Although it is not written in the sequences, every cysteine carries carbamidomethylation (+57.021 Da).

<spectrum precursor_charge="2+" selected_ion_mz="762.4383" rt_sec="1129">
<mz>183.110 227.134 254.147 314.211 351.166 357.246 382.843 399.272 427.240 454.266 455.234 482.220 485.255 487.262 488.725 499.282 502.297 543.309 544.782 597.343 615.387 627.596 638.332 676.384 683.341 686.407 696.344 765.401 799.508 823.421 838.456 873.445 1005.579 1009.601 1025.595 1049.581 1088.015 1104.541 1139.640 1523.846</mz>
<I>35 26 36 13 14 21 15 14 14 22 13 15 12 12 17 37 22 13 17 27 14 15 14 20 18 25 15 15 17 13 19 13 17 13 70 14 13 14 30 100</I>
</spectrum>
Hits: {"LSALNPELAILGGQK": "good, 90%"}
PTMs: none
Precursor mass error: -6.5 ppm
Intensity explained: 37%
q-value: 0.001
Protein match: Cytochrome bc1 complex cytochrome b/c subunit (petD, Q9HRR3)
Species: Halobacterium salinarum
Measured neutral mass: 1522.862 Da
Order taken from the database: L1-L4, P6-E7, L11-K15
Ion assignments:
m/z 502.297: y5
m/z 615.387: y6
m/z 686.407: y7
m/z 799.508: y8
m/z 1025.595: y10
m/z 1139.640: y11
m/z 499.282: b5
m/z 838.456: b8
m/z 183.110: b2-H2O
m/z 254.147: b3-H2O
m/z 1005.579: b10-NH3

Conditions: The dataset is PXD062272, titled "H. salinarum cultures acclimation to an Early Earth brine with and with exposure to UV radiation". The sample derives from Halobacterium salinarum NRC-1. The sample: strain: NRC-1; material: cell envelope extract; extract: cell envelope proteins, tryptic digest. Cleavage enzyme: trypsin. Instrument = maXis.